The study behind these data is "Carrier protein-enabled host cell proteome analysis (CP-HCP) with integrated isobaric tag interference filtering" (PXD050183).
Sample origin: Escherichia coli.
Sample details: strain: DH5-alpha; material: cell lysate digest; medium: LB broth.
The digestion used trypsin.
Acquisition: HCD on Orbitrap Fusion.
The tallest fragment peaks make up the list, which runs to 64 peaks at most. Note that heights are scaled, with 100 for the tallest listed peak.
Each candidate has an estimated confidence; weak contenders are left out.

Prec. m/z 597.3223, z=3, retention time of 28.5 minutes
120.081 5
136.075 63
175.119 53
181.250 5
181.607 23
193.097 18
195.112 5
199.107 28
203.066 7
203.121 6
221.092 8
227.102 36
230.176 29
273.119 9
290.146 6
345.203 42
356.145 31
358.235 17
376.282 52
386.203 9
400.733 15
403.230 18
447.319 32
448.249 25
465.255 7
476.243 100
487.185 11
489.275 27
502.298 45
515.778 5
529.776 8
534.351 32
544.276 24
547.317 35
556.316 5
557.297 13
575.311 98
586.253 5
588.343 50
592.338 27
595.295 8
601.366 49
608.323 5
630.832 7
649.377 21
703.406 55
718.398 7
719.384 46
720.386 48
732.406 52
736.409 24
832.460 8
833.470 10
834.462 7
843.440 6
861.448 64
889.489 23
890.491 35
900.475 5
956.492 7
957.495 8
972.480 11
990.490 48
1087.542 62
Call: DMVK(tmt)PEEMVVLDR
ID confidence: almost certain
Modified residues: a TMT 6/10/11-plex tag on K4
Molecular formula: C74[13C]4H133N18[15N]O24S2
Intensity explained: 36%
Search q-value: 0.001
Precursor neutral mass: 1788.945 Da
Stretches of unproven order: D1-K4
Fragment annotation: 175.119 -> y1+ | 273.119 -> y2-NH3+ | 290.146 -> y2+ | 356.145 -> int PEE | 386.203 -> y3-NH3+ | 400.733 -> b5++ | 403.230 -> y3+ | 465.255 -> b6++ | 487.185 -> int PEEM | 502.298 -> y4+ | 529.776 -> b7++ | 544.276 -> y9++ | 586.253 -> int PEEMV | 595.295 -> b8++ | 601.366 -> y5+ | 703.406 -> b4+ | 732.406 -> y6+ | 843.440 -> y7-H2O+ | 861.448 -> y7+ | 972.480 -> y8-H2O+ | 990.490 -> y8+ | 1087.542 -> y9+